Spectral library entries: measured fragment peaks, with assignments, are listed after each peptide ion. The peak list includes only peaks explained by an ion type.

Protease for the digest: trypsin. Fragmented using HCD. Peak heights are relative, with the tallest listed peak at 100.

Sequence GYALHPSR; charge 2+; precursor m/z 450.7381
86.095 (100.0) <immonium L/I>
110.070 (29.9) <immonium H>
175.118 (44.4) <y1>
193.096 (50.4) <a2>
221.092 (44.6) <b2>
292.126 (40.2) <b3>
311.166 (34.6) <b6-18(2+)>
359.202 (64.2) <y3>
496.260 (63.8) <y4>
680.386 (42.4) <y6>
Certainty: 98%